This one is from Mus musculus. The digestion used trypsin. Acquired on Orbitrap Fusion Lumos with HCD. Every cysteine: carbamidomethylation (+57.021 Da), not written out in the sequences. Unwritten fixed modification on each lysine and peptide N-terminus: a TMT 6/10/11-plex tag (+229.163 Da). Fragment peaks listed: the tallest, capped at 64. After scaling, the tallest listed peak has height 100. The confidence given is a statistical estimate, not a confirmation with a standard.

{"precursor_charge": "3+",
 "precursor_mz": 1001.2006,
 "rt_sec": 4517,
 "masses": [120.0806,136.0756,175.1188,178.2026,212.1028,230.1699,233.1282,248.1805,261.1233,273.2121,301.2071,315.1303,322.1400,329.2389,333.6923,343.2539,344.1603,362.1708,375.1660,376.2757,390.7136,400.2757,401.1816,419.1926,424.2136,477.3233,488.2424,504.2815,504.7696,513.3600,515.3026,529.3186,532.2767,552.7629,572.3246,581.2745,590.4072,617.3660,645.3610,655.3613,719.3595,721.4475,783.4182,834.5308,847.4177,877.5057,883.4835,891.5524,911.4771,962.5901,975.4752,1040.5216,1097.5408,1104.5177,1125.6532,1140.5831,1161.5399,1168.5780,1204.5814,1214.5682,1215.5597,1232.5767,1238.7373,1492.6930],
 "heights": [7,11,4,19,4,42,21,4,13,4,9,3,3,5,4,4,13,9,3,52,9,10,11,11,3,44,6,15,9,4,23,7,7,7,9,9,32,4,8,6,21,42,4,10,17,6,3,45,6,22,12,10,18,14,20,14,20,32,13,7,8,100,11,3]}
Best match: AVDGM(+15.99)QQEGAPYTGILYAGIMLTK, 99%
Molecular formula: C128[13C]8H219N29[15N]2O40S2 | Theoretical neutral mass: 3000.5706 Da | Matched intensity: 83% | Backbone bonds with an ion: 20 of 23 | Neutral mass: 3000.580 Da
Fragment ions:
y1 +K	376.2757
y2 +T	477.3233
y3 +L	590.4072
y4 +M	721.4475
y5 +I	834.5308
y6 +G	891.5524
y7 +A	962.5901
y8 +Y	1125.6532
y9 +L	1238.7373
b1 +A	301.2071
b2 +V	400.2757
b3 +D	515.3026
b4 +G	572.3246
b5 +M(+15.99)	719.3595
b6 +Q	847.4177
b7 +Q	975.4752
b8 +E	1104.5177
b9 +G	1161.5399
b10 +A	1232.5767
b12 +PY	1492.6930
b5-CH4SO	655.3613
b6-CH4SO	783.4182
b7-CH4SO	911.4771
b8-CH4SO	1040.5216
b9-CH4SO	1097.5408
b10-CH4SO	1168.5780
b10-H2O	1214.5682
b10-NH3	1215.5597
a1	273.2121
a10	1204.5814
internal-PY-CO	233.1282
internal-PY	261.1233
internal-QEG	315.1303
internal-YTG	322.1400
internal-PYT-H2O	344.1603
internal-PYT	362.1708
internal-PYTG	419.1926
internal-PYTGI	532.2767
internal-PYTGIL	645.3610
imm. Y	136.0756
intact tag	230.1699